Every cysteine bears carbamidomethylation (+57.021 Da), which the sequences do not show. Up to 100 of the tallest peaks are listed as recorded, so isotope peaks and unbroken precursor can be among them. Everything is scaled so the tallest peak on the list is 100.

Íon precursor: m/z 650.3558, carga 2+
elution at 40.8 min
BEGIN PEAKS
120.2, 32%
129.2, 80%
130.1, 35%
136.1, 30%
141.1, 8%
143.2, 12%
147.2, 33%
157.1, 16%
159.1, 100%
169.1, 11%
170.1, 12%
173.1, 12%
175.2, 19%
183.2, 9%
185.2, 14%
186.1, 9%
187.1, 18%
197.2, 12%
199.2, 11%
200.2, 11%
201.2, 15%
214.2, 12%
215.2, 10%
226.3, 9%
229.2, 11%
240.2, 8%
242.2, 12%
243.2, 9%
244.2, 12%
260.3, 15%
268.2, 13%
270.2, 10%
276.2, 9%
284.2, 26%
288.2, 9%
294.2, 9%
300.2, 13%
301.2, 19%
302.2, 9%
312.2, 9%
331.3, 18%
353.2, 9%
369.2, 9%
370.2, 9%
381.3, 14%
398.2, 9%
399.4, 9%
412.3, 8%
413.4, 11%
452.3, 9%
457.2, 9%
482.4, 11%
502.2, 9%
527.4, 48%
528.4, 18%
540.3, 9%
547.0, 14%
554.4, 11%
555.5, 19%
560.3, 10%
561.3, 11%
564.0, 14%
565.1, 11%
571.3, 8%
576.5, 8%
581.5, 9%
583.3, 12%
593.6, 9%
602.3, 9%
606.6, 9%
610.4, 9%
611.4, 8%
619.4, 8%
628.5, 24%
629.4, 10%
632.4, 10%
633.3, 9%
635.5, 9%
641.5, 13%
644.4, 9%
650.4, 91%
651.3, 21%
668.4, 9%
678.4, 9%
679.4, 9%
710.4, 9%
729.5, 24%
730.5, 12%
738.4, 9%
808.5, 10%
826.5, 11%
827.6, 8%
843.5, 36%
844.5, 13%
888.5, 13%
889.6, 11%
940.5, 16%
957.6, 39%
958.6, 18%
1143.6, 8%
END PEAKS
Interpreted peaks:
- 147.2: y(1)+
- 260.3: y(2)+
- 331.3: y(3)+
- 527.4: y(5)+
- 628.5: y(6)+
- 729.5: y(7)+
- 843.5: y(8)+
- 957.6: y(9)+
- 1143.6: y(10)+
- 157.1: b(2)+
- 457.2: b(4)+
- 571.3: b(5)+
- 610.4: y(6)-H2O+
- 826.5: y(8)-NH3+
- 940.5: y(9)-NH3+
- 129.2: a(2)+
- 413.4: y(4)-NH3+ or y(8)-H2O++
- 641.5: precursor-H2O++
- 159.1: imm W
- 528.4: y(5)+ isotope
- 629.4: y(6)+ isotope
- 730.5: y(7)+ isotope
- 844.5: y(8)+ isotope
- 958.6: y(9)+ isotope
Peptide call: GVWNNTTPVAIK
ID confidence: confident, 99%
Calculated monoisotopic mass: 1298.6983 Da
Source protein: Tyrosine-protein kinase (A0A913YB25)
Order not shown by the fragments: G1-V2, P8-V9

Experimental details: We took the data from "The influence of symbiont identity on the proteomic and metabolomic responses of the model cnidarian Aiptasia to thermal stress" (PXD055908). Sample organism: Exaiptasia diaphana. Protein cleavage by trypsin. MS2 spectra: HCD, acquired on Orbitrap Fusion Lumos. Low-resolution MS/MS; allow 0.5 m/z on fragment masses.